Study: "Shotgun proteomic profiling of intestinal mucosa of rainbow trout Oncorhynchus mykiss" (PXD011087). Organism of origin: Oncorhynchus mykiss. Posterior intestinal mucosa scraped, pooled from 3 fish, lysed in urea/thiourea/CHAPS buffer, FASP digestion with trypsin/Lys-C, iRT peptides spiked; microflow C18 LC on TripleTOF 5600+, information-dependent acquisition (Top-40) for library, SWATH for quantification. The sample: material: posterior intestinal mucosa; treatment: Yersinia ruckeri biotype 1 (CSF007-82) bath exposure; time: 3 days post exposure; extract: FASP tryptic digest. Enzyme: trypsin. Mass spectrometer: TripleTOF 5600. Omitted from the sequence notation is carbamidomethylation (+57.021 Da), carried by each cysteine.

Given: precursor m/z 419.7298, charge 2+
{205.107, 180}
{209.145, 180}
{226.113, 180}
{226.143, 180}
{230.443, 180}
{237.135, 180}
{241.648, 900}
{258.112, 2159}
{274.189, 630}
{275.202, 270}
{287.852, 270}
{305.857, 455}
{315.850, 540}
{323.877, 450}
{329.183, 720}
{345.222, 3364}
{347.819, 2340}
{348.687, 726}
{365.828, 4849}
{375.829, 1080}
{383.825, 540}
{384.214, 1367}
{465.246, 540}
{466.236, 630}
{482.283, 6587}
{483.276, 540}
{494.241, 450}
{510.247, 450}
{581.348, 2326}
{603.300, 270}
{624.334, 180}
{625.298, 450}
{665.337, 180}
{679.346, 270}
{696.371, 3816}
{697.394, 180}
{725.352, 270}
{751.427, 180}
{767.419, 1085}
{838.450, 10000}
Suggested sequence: AADVHAVR
Probability correct: 0.99
Next best: none in contention
Modifications: none
Molecular formula: C35H59N13O11
Theoretical neutral mass: 837.4457 Da
Explained intensity: 48%
Backbone bonds with an ion: 6 of 7
Precursor neutral mass: 837.445 Da
Residues whose order the peaks leave open: V7-R8
Interpreted peaks:
{205.107, 180} <?>
{209.145, 180} <?>
{226.113, 180} <?>
{226.143, 180} <?>
{230.443, 180} <?>
{237.135, 180} <VH internal>
{241.648, 900} <y4(2+)>
{258.112, 2159} <b3>
{274.189, 630} <y2>
{275.202, 270} <?>
{287.852, 270} <?>
{305.857, 455} <?>
{315.850, 540} <?>
{323.877, 450} <?>
{329.183, 720} <?>
{345.222, 3364} <y3>
{347.819, 2340} <?>
{348.687, 726} <y6(2+)>
{365.828, 4849} <?>
{375.829, 1080} <?>
{383.825, 540} <?>
{384.214, 1367} <y7(2+)>
{465.246, 540} <?>
{466.236, 630} <?>
{482.283, 6587} <y4>
{483.276, 540} <?>
{494.241, 450} <b5>
{510.247, 450} <?>
{581.348, 2326} <y5>
{603.300, 270} <?>
{624.334, 180} <?>
{625.298, 450} <?>
{665.337, 180} <?>
{679.346, 270} <y6-NH3>
{696.371, 3816} <y6>
{697.394, 180} <?>
{725.352, 270} <?>
{751.427, 180} <?>
{767.419, 1085} <y7>
{838.450, 10000} <?>